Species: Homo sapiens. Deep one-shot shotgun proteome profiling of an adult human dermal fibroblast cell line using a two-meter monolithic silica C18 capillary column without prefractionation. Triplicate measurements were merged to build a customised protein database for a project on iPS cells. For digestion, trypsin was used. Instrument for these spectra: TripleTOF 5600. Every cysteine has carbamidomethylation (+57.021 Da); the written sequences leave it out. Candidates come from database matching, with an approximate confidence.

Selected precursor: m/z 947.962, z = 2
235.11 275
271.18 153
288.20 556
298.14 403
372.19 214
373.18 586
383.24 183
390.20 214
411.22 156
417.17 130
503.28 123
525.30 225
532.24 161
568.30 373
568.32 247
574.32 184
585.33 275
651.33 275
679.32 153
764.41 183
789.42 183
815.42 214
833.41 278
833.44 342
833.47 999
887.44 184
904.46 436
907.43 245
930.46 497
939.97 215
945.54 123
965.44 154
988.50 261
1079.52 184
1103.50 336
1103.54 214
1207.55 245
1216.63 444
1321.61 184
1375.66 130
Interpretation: ADLQNHLDTAQNALQDK
Match probability: 99%
Backbone bonds with an ion: 9 of 16 | Source protein: Early endosome antigen 1 (EEA1, Q15075) | Location: 663-679 | Measured neutral mass: 1893.909 Da | Order not shown by the fragments: A1-H6, Q15-K17
Peak annotations:
235.11 275 n/a
271.18 153 n/a
288.20 556 n/a
298.14 403 n/a
372.19 214 y3-H2O
373.18 586 y3-NH3
383.24 183 n/a
390.20 214 y3
411.22 156 n/a
417.17 130 n/a
503.28 123 y4
525.30 225 n/a
532.24 161 n/a
568.30 373 n/a
568.32 247 n/a
574.32 184 y5
585.33 275 n/a
651.33 275 a6
679.32 153 b6
764.41 183 n/a
789.42 183 n/a
815.42 214 n/a
833.41 278 n/a
833.44 342 n/a
833.47 999 n/a
887.44 184 y8
904.46 436 n/a
907.43 245 b8
930.46 497 n/a
939.97 215 n/a
945.54 123 n/a
965.44 154 n/a
988.50 261 y9
1079.52 184 b10
1103.50 336 n/a
1103.54 214 y10
1207.55 245 b11
1216.63 444 y11
1321.61 184 b12
1375.66 130 n/a